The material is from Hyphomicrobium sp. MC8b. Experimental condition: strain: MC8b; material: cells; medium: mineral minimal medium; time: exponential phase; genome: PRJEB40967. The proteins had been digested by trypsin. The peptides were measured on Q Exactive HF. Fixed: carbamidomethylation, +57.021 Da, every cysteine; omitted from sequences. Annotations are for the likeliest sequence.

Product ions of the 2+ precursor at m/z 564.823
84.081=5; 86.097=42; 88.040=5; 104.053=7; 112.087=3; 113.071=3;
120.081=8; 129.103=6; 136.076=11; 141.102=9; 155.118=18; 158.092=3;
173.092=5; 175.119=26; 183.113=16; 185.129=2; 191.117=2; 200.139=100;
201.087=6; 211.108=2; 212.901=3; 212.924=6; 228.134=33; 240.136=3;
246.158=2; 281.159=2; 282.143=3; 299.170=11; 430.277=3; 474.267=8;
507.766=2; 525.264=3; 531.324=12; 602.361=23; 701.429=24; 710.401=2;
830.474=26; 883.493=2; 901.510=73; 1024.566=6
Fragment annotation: 175.119 [y1]; 246.158 [y2]; 430.277 [y4]; 531.324 [y5]; 602.361 [y6]; 701.429 [y7]; 830.474 [y8]; 901.510 [y9]; 228.134 [b2]; 299.170 [b3]; 883.493 [b9]; 158.092 [y1-NH3]; 211.108 [b2-NH3]; 281.159 [b3-H2O]; 282.143 [b3-NH3]; 200.139 [a2]; 173.092 [int(AT)]; 185.129 [int(IA)]; 201.087 [int(AE)]; 86.097 [L/I immonium]; 112.087 [R-NH3 immonium]
Peptide candidates:
#1 NIAEVATAIAR: 0.99
PTMs: none
Molecular formula: C48H85N15O16
Calculated mass: 1127.6299 Da
Explained intensity: 77%
Bonds covered: 8 of 10
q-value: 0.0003
Measured neutral mass: 1127.631 Da